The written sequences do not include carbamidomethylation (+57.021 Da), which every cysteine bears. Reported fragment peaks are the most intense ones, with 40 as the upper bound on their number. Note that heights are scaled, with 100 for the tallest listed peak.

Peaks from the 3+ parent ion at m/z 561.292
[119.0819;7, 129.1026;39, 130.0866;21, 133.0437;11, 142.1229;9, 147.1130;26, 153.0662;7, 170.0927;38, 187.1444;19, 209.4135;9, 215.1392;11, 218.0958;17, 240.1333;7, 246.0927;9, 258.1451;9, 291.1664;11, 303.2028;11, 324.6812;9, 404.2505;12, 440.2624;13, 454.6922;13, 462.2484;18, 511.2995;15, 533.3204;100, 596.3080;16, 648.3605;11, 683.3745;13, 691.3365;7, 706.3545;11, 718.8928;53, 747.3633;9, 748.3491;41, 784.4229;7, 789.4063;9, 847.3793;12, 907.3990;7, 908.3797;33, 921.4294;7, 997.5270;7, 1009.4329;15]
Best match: NMATRPYSIHAHGVK
Reliability: secure
Modified residues: none
Molecular formula: C73H116N24O20S
Share of listed intensity explained: 35%
Backbone bonds with an ion: 8 of 14
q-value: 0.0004
Measured neutral mass: 1680.854 Da
Peak identities:
y1	147.1130
y3	303.2028
y4	440.2624
y5	511.2995
y6	648.3605
y6^2+	324.6812
y12^2+	683.3745
y13^2+	718.8928
b2	246.0927
b8	921.4294
y1-H2O	129.1026
y1-NH3	130.0866
a2	218.0958

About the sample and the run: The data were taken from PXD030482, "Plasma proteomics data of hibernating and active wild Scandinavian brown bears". The sample is from Ursus arctos arctos. Conditions of this sample: material: blood plasma (EDTA); extract: 50K MWCO filter permeate. The enzyme used for digestion was trypsin. Run on Q Exactive HF, fragmented with HCD.